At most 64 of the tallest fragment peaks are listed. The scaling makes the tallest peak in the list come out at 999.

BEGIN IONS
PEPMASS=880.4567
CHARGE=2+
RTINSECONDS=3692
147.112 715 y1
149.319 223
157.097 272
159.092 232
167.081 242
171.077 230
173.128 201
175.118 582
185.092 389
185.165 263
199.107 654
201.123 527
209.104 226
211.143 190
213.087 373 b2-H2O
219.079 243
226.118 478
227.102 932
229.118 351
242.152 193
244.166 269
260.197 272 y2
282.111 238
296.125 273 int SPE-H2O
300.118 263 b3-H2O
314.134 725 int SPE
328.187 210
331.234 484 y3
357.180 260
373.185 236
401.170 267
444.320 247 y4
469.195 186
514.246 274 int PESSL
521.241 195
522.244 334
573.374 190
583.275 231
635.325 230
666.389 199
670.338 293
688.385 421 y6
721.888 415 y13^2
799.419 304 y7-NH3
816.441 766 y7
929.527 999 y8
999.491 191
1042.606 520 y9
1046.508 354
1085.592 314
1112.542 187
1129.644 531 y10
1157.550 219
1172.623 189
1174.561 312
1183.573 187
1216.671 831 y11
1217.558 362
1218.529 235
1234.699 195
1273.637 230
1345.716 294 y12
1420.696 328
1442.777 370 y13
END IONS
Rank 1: ETSPESSLIQDEIAIK
Conf.: near certain
Molecular formula: C75H126N18O30
Precursor mass error: +5.7 ppm
Share of listed intensity explained: 41%
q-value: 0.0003
From protein: Microtubule-associated protein (MAP2, A0A6J2CJF9)
Organism: Zalophus californianus
Observed mass: 1758.899 Da
Order taken from the database: E1-S3, D11-E12
Likely co-fragmented peptide: LPQFVQSADLEVQER [z=2] - 175.12 = y1, 211.14 = b2, 1046.51 = y9, 1174.56 = y10, 1273.64 = y11, 1420.70 = y12

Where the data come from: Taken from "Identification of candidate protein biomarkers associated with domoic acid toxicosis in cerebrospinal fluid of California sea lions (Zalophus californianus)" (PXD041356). Sample origin: Zalophus californianus. Proteomics of cerebrospinal fluid from stranded California sea lions to find candidate biomarkers of domoic acid toxicosis. Animals were grouped as acute toxicosis (n=8), chronic toxicosis (n=19) or no toxicosis (n=13), with 40 post-mortem CSF samples analysed label-free. Experimental condition: material: cerebrospinal fluid; setting: stranded animals in rehabilitation, collected post-mortem. Digest: trypsin. The instrument was Orbitrap Fusion Lumos.